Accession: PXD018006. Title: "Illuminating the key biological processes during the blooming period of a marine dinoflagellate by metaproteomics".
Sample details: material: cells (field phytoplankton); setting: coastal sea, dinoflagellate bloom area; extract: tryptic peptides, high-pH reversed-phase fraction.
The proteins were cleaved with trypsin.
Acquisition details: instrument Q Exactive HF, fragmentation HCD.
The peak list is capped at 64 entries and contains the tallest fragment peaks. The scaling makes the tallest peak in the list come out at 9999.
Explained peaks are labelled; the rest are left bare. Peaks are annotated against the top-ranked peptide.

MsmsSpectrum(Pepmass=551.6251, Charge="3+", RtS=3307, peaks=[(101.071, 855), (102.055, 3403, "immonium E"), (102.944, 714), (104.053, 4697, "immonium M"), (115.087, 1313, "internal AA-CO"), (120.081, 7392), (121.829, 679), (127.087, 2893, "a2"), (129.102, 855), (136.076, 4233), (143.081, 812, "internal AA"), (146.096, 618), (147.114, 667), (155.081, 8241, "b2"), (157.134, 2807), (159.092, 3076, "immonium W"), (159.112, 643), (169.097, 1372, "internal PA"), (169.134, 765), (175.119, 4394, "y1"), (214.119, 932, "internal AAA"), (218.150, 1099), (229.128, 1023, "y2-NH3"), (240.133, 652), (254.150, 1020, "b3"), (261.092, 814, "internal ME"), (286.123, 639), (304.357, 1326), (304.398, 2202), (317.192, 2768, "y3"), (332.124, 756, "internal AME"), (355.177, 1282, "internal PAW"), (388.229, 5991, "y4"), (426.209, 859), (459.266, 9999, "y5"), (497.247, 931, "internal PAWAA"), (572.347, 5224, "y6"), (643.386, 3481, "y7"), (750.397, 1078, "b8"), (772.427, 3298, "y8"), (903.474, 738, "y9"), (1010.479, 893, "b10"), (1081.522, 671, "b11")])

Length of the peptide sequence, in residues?
The peptide is 17 residues long.

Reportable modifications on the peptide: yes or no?
No, there is none to report.

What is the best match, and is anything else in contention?
GPVPAWAAMEALAAAAR [0.99]

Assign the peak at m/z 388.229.
The peak at m/z 388.229 is y4: the last 4 residues (AAAR), charge 1+.